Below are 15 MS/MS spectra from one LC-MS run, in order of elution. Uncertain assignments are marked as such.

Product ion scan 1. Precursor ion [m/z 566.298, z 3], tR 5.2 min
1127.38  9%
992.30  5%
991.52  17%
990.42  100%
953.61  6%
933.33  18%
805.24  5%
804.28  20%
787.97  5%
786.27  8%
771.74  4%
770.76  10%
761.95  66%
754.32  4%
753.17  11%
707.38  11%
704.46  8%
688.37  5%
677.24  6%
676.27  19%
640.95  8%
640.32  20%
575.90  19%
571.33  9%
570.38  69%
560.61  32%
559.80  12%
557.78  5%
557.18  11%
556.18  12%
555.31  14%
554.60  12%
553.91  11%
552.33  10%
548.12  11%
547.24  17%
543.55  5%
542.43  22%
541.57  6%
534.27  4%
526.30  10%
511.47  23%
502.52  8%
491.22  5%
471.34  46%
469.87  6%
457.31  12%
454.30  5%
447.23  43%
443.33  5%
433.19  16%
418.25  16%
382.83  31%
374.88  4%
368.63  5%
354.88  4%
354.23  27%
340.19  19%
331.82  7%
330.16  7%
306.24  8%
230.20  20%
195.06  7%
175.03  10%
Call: [TMT6plex]-KLVHGEQEEQDR
Conf.: fairly confident
Not ruled out: K[TMT6plex]LVHGEQEEQDR, doubtful
The fragments leave the site open.
From protein: Alpha-hemoglobin-stabilizing protein (Ahsp, Q9CY02)
Residues whose order the peaks leave open: K1-L2
Fragment matches, taking the likeliest candidate: 175.03: y1, 418.25: y3, 547.24: y4, 676.27: y5, 804.28: y6, 933.33: y7, 990.42: y8, 1127.38: y9, 471.34: b2, 570.38: b3, 707.38: b4, 354.23: b4^2, 382.83: b5^2, 447.23: b6^2, 511.47: b7^2, 575.90: b8^2, 640.32: b9^2, 704.46: b10^2, 761.95: b11^2, 555.31: y9-H2O^2, 454.30: b2-NH3, 552.33: b3-H2O, 330.16: a1, 443.33: a2, 542.43: a3, 560.61: precursor-H2O^3, 571.33: b3 iso1, 677.24: y5 iso1, 805.24: y6 iso1, 991.52: y8 iso1

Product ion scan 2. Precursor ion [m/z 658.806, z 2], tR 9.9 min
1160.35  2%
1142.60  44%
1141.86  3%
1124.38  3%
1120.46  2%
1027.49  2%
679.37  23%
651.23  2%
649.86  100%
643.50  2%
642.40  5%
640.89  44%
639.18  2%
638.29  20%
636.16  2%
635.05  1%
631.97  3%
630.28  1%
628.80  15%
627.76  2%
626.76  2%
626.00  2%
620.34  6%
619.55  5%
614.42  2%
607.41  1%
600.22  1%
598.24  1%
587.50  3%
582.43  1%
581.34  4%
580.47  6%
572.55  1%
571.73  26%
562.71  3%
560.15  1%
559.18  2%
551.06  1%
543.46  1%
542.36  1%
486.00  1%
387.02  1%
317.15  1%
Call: [TMT6plex]-SGPADSFNDR plus a sodium ion in place of a proton (+21.982 Da), site not determined
Conf.: fairly confident
Not ruled out: -
From protein: Leucine--tRNA ligase, cytoplasmic (Lars1, Q8BMJ2)
Fragment matches: 638.29: y5, 679.37: b5, 1142.60: b9, 620.34: y5-H2O, 1124.38: b9-H2O, 649.86: precursor-H2O^2, 639.18: y5 iso1

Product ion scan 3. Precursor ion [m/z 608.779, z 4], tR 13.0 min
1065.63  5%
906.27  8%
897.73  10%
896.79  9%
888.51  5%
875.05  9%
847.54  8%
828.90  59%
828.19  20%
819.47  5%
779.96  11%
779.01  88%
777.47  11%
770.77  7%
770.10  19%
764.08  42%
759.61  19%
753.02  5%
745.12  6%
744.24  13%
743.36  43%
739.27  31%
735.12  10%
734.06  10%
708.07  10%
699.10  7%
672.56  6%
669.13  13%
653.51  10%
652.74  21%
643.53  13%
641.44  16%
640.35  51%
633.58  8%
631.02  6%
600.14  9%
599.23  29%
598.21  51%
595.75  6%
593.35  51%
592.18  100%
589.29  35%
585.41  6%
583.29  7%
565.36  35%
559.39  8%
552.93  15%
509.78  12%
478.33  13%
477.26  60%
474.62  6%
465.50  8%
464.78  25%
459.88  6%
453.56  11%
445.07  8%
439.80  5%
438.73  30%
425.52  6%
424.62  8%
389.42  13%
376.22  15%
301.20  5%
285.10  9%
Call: [TMT6plex]-SC[Carbamidomethyl]DFHAAENNEEHYTK[TMT6plex] with a sodium ion in place of a proton (+21.982 Da); the site is not settled
Conf.: fairly confident
Not ruled out: -
From protein: Protein 4.2 (Epb42, P49222)
Fragment matches: 376.22: y1, 477.26: y2, 640.35: y3, 777.47: y4, 389.42: y4^2, 708.07: y9^2, 743.36: y10^2, 779.01: y11^2, 847.54: y12^2, 565.36: y12^3, 592.18: b3, 739.27: b4, 438.73: b5^2, 509.78: b7^2, 585.41: b8^2, 764.08: b11^2, 828.19: b12^2, 896.79: b13^2, 598.21: b13^3, 819.47: b12-H2O^2, 652.74: y14^3 or b14^3, 478.33: y2 iso1, 593.35: b3 iso1, 641.44: y3 iso1

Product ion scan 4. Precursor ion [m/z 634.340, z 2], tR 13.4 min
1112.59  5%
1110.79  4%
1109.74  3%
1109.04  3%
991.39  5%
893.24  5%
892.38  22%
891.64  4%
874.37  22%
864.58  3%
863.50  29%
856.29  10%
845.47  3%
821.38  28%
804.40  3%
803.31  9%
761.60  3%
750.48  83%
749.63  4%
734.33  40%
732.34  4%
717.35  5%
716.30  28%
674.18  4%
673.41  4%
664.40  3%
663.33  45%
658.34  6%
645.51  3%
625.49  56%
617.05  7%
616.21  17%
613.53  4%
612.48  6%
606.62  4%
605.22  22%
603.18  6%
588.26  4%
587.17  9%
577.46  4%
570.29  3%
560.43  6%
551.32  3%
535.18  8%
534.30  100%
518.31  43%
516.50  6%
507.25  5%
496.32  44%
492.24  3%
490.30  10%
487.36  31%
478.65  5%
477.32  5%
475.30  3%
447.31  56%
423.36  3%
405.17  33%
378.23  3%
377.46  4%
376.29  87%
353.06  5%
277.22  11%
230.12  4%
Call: FEQLSESAK[TMT6plex]
Conf.: confident
Not ruled out: -
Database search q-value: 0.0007
Residues whose order the peaks leave open: F1-E2
Fragment matches: 376.29: y1, 447.31: y2, 534.30: y3, 663.33: y4, 750.48: y5, 863.50: y6, 496.32: y7^2, 277.22: b2, 405.17: b3, 518.31: b4, 605.22: b5, 734.33: b6, 821.38: b7, 892.38: b8, 732.34: y5-H2O, 845.47: y6-H2O, 587.17: b5-H2O, 716.30: b6-H2O, 803.31: b7-H2O, 874.37: b8-H2O, 490.30: a4, 625.49: precursor-H2O^2, 377.46: y1 iso1, 535.18: y3 iso1, 664.40: y4 iso1, 864.58: y6 iso1, 893.24: b8 iso1

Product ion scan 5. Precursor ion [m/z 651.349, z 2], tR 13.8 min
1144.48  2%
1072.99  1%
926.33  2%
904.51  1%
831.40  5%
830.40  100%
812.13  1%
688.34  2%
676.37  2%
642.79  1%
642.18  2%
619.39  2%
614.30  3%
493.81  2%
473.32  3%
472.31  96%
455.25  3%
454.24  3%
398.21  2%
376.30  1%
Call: [TMT6plex]-PASETDPLSR
Conf.: fairly confident
Not ruled out: -
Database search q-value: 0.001
From protein: E3 ubiquitin-protein ligase RNF114 (Rnf114, Q9ET26)
Residues whose order the peaks leave open: P1-A2, S3-E4, T5-D6, P7-R10
Fragment matches: 472.31: y4, 688.34: y6, 398.21: b2, 614.30: b4, 830.40: b6, 454.24: y4-H2O, 455.25: y4-NH3, 473.32: y4 iso1, 831.40: b6 iso1

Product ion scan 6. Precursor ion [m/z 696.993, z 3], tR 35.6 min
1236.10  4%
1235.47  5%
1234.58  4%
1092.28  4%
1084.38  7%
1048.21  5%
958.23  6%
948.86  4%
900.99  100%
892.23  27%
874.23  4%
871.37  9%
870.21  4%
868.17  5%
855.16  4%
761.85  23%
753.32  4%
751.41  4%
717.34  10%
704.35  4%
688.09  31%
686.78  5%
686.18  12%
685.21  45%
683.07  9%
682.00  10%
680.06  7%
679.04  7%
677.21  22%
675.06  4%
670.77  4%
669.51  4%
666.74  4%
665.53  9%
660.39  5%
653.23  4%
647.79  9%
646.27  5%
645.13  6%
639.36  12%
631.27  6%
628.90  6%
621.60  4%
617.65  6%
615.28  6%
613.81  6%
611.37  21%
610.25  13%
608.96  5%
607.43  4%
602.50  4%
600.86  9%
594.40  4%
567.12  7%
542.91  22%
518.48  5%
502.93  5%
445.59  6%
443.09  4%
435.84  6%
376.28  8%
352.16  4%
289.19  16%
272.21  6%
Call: [TMT6plex]-IRLEEVDDADDYDNR + a sodium ion in place of a proton (+21.982 Da) (site open)
Conf.: fairly confident
Not ruled out: -
From protein: Calpain-1 catalytic subunit (Capn1, O35350)
Fragment matches: 289.19: y2, 567.12: y4, 682.00: y5, 868.17: y7, 610.25: y10^2, 1084.38: b7, 542.91: b7^2, 611.37: b8^2, 704.35: b10^2, 761.85: b11^2, 900.99: b13^2, 665.53: y11-H2O^2, 892.23: b13-NH3^2 or b13-H2O^2

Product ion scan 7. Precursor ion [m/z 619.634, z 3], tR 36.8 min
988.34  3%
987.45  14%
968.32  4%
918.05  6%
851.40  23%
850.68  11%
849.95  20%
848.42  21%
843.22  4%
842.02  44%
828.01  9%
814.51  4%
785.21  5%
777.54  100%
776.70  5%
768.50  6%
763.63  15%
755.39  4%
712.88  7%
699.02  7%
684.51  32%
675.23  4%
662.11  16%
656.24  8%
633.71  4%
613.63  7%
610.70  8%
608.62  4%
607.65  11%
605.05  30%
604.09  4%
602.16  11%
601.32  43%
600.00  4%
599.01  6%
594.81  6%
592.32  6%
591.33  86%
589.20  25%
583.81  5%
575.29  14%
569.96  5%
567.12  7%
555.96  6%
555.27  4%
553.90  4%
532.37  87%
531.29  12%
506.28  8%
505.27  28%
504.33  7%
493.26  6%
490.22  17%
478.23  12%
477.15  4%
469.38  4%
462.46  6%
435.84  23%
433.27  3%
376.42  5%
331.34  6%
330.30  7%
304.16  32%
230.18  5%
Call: [TMT6plex]-METAPIDTSNIEER with a sodium ion in place of a proton (+21.982 Da); the site is not settled
Conf.: fairly confident
Not ruled out: -
From protein: Exosome complex component RRP45 (Exosc9, Q9JHI7)
Fragment matches: 304.16: y2, 433.27: y3, 848.42: y7, 493.26: y8^2, 633.71: y11^2, 684.51: y12^2, 490.22: b2, 591.33: b3, 505.27: b7^2, 555.96: b8^2, 712.88: b11^2, 777.54: b12^2, 842.02: b13^2, 592.32: b3 iso1

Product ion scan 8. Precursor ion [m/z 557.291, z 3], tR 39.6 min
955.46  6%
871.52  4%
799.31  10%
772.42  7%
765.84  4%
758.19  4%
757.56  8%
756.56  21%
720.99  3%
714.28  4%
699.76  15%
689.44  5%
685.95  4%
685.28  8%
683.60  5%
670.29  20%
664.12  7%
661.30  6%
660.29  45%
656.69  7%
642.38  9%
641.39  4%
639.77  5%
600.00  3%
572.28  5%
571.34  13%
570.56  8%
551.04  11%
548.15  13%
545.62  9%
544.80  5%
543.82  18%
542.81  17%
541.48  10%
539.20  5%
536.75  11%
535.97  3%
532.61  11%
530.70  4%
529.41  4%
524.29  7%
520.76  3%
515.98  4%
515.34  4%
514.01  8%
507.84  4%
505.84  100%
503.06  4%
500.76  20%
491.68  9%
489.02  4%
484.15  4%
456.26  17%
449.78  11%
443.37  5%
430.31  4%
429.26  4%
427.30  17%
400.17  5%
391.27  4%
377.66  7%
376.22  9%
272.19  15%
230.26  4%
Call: [TMT6plex]-VNEISVEVDS[Dehydrated]DPR
Conf.: leaning
Not ruled out: [TMT6plex]-VNEISVEVDSD[Dehydrated]PR, doubtful; [TMT6plex]-VNEISVEVD[Dehydrated]SDPR, doubtful
The fragments leave the site open.
Fragment matches, taking the likeliest candidate: 272.19: y2, 456.26: y4, 571.34: y5, 670.29: y6, 799.31: y7, 400.17: y7^2, 449.78: y8^2, 443.37: b2, 685.28: b4, 772.42: b5, 871.52: b6, 500.76: b7^2, 642.38: b10^2, 699.76: b11^2, 427.30: b6-H2O^2, 491.68: b7-H2O^2, 541.48: b8-H2O^2 or y10-NH3^2

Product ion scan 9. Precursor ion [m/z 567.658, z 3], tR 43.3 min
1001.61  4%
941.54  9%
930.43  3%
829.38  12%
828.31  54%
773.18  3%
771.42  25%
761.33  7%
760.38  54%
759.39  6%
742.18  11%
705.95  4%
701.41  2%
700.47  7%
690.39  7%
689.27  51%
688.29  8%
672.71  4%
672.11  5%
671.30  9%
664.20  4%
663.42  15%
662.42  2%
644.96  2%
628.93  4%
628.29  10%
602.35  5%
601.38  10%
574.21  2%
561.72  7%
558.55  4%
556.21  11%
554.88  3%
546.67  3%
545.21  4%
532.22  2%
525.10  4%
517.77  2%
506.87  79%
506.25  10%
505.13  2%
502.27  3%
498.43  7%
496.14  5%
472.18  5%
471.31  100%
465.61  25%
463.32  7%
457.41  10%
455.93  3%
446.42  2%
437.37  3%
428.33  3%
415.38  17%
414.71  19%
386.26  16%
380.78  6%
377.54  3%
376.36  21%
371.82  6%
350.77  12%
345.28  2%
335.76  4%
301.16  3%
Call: [TMT6plex]-SGNIVAGIAN[Ammonia-loss]ESK[TMT6plex]
Conf.: leaning
Not ruled out: -
Fragment matches: 376.36: y1, 463.32: y2, 689.27: y4, 760.38: y5, 437.37: y6^2, 930.43: y7, 465.61: y7^2, 1001.61: y8, 601.38: b4, 700.47: b5, 350.77: b5^2, 771.42: b6, 386.26: b6^2, 828.31: b7, 414.71: b7^2, 941.54: b8, 471.31: b8^2, 506.87: b9^2, 663.42: b12^2, 671.30: y4-H2O, 377.54: y1 iso1, 602.35: b4 iso1, 672.11: y4-H2O iso1, 690.39: y4 iso1, 701.41: b5 iso1, 761.33: y5 iso1, 829.38: b7 iso1

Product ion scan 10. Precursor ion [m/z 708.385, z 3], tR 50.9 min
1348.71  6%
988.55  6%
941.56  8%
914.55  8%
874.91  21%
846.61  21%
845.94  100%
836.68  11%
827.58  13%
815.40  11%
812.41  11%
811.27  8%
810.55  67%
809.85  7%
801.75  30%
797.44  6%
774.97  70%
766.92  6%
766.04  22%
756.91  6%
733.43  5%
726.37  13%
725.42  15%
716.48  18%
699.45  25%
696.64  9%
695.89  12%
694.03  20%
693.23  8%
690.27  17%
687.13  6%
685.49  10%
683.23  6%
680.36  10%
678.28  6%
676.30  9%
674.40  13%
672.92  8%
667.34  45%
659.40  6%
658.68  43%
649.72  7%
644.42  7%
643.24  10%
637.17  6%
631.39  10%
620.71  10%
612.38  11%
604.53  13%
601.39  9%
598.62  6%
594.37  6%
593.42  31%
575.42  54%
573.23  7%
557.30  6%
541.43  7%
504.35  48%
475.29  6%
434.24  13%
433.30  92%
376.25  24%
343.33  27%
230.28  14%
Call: [TMT6plex]-LPSAQTSN[Deamidated]GTDFVAAGK[TMT6plex]
Conf.: fairly confident
Not ruled out: -
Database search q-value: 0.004
From protein: Protein PRRC2C (Prrc2c, Q3TLH4)
Residues whose order the peaks leave open: P2-Q5, N8-F12
Fragment matches: 376.25: y1, 433.30: y2, 504.35: y3, 575.42: y4, 674.40: y5, 699.45: y12^2, 343.33: b1, 827.58: b6, 914.55: b7, 725.42: b12^2, 774.97: b13^2, 810.55: b14^2, 845.94: b15^2, 874.91: b16^2, 557.30: y4-H2O, 716.48: b12-H2O^2, 766.04: b13-H2O^2, 801.75: b14-H2O^2, 434.24: y2 iso1

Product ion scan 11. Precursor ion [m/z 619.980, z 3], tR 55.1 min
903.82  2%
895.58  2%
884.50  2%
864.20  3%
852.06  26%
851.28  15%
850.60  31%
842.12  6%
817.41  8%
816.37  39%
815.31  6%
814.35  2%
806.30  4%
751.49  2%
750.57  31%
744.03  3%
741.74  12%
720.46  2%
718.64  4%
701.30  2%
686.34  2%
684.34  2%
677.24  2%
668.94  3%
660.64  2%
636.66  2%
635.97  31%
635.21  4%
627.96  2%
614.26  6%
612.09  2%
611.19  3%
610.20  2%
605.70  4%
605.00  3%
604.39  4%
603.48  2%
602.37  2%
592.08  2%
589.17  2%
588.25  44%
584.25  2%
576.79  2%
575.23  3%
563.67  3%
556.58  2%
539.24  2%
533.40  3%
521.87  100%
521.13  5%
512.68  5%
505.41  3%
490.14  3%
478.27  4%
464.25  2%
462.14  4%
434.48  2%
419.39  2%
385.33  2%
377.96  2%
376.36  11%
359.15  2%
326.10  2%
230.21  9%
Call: [TMT6plex]-ENDLDSWELEK[TMT6plex] plus a sodium ion in place of a proton (+21.982 Da), site not determined
Conf.: fairly confident
Not ruled out: -
From protein: C2 domain-containing protein 2 (C2cd2, E9Q3C1)
Fragment matches: 376.36: y1, 505.41: y2, 478.27: y5^2, 521.87: y6^2, 635.97: y8^2, 750.57: y10^2, 359.15: b1, 588.25: b3, 816.37: b5, 741.74: b10^2 or y10-H2O^2, 589.17: b3 iso1, 817.41: b5 iso1

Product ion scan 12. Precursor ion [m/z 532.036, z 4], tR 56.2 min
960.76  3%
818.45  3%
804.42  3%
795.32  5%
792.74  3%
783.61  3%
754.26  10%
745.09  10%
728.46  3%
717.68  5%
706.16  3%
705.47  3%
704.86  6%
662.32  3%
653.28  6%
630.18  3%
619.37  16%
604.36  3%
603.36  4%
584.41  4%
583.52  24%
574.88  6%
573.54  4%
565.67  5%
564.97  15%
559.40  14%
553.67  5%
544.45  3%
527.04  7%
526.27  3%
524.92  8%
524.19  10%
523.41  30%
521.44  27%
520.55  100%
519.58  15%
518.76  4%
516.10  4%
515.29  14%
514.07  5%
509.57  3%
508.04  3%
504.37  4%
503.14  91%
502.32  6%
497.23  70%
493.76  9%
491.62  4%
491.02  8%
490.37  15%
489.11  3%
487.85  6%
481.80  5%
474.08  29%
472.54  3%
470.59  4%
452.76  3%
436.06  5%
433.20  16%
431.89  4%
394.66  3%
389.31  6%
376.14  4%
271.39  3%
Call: not identified

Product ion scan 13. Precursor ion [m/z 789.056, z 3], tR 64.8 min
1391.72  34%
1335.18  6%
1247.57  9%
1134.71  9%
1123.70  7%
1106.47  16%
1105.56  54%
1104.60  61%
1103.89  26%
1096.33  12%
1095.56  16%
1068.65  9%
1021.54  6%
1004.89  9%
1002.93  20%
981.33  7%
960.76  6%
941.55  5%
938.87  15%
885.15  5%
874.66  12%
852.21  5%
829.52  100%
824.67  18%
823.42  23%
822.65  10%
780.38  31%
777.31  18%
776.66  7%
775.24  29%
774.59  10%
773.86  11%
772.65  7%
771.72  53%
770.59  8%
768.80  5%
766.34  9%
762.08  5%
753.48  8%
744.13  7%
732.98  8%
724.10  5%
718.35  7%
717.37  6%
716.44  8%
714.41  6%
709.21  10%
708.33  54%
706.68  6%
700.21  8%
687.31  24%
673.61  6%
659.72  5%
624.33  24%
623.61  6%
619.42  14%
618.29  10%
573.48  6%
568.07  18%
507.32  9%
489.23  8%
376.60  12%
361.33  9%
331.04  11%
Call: [TMT6plex]-MQEVVANLQYDDGSGMK[TMT6plex] with a sodium ion in place of a proton (+21.982 Da); the site is not settled
Conf.: fairly confident
Not ruled out: -
Fragment matches: 507.32: y2, 708.33: y5, 823.42: y6, 1123.70: y8, 775.24: y12^2, 874.66: y14^2, 938.87: y15^2, 1002.93: y16^2, 361.33: b1, 489.23: b2, 618.29: b3, 771.72: b11^2, 829.52: b12^2, 766.34: y12-H2O^2, 709.21: y5 iso1

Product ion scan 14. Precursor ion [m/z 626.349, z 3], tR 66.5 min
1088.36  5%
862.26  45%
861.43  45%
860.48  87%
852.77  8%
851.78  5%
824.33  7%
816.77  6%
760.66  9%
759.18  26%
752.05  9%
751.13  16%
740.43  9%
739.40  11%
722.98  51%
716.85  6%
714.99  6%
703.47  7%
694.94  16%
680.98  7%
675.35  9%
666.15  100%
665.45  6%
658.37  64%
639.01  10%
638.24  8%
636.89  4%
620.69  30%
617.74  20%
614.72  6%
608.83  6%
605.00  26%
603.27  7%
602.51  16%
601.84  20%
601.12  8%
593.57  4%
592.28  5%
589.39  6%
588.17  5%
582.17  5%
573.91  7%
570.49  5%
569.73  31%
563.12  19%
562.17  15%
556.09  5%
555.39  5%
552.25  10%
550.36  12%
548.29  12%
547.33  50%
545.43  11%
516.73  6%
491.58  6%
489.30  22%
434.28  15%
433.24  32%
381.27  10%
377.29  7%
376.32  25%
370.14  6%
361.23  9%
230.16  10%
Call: [TMT6plex]-MADGVANVEHILK[TMT6plex] and a sodium ion in place of a proton (+21.982 Da), position not fixed by the fragments
Conf.: fairly confident
Not ruled out: -
Fragment matches: 376.32: y1, 489.30: y2, 602.51: y3, 739.40: y4, 552.25: y7^2, 588.17: y8^2, 666.15: y10^2, 759.18: y12^2, 361.23: b1, 547.33: b3, 703.47: b5, 569.73: b9^2, 638.24: b10^2, 694.94: b11^2, 675.35: a5, 620.69: precursor-H2O^3, 377.29: y1 iso1, 548.29: b3 iso1

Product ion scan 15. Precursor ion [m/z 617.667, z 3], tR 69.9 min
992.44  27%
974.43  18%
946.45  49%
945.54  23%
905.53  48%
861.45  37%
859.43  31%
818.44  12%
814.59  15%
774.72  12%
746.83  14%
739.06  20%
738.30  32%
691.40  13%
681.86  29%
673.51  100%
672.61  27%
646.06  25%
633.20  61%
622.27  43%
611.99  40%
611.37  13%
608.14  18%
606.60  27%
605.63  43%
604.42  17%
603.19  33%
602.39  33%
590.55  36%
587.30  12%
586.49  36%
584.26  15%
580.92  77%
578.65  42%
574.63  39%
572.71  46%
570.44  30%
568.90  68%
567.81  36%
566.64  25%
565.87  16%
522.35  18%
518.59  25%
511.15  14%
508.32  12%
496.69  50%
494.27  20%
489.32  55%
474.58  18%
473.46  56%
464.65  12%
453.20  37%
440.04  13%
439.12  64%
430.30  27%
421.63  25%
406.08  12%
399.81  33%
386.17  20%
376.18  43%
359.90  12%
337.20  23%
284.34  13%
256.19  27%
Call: [TMT6plex]-YTQPWSWSN[Ammonia-loss]IK[TMT6plex]
Conf.: leaning
Not ruled out: -
Fragment matches: 376.18: y1, 489.32: y2, 586.49: y3, 673.51: y4, 337.20: y4^2, 859.43: y5, 430.30: y5^2, 946.45: y6, 566.64: y7^2, 494.27: b2, 622.27: b3, 905.53: b5, 453.20: b5^2, 992.44: b6, 496.69: b6^2, 633.20: b8^2, 681.86: b9^2, 738.30: b10^2, 974.43: b6-H2O, 580.92: b7-H2O^2, 691.40: a4, 611.99: precursor-H2O^3, 587.30: y3 iso1

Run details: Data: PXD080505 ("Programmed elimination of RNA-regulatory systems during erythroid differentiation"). The study's record names Homo sapiens and Mus musculus. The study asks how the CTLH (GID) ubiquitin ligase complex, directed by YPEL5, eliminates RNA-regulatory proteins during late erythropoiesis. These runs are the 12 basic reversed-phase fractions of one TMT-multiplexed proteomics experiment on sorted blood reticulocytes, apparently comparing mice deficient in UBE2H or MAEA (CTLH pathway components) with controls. Recorded for this sample: material: sorted blood reticulocytes; method: TMT multiplexed, SPS-MS3 with FAIMS; fraction: BPRP fraction 06. Protein digestion was performed with trypsin. Dissociation method: CID. Fragments were measured at unit resolution, so match them within 0.5 m/z.